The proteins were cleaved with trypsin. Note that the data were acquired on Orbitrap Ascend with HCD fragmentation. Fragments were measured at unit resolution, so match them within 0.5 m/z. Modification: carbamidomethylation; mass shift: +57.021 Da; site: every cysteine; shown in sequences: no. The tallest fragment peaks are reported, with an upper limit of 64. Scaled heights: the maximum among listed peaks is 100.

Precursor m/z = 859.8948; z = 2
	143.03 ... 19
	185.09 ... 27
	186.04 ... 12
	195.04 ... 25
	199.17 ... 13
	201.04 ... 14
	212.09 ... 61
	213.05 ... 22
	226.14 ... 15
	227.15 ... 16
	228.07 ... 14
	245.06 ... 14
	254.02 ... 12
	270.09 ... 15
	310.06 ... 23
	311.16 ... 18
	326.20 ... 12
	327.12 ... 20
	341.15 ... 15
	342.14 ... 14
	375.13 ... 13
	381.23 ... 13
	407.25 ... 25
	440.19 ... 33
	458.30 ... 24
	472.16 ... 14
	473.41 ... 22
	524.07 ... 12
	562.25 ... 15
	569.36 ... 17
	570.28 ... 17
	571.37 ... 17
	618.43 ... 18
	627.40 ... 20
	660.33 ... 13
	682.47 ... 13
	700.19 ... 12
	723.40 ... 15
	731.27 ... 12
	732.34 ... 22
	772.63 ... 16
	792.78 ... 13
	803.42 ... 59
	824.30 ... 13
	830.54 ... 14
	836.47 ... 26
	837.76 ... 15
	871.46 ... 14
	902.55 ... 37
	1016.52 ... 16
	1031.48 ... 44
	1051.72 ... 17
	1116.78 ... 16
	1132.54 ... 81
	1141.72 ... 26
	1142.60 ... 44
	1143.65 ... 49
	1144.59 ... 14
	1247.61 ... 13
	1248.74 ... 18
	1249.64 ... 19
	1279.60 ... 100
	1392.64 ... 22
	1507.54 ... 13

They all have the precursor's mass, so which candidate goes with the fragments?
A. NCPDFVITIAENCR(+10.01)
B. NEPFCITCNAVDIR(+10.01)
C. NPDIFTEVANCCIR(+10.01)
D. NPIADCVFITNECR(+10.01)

The answer is NPDIFTEVANCCIR(+10.01), option C.

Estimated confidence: 99%
Identified fragments:
m/z 185.09: y1
m/z 458.30: y3
m/z 618.43: y4
m/z 732.34: y5
m/z 803.42: y6
m/z 902.55: y7
m/z 1031.48: y8
m/z 1132.54: y9
m/z 1279.60: y10
m/z 1392.64: y11
m/z 212.09: b2
m/z 327.12: b3
m/z 440.19: b4
m/z 195.04: b2-NH3
m/z 310.06: b3-NH3
m/z 569.36: b5-H2O
m/z 570.28: b5-NH3
m/z 660.33: a6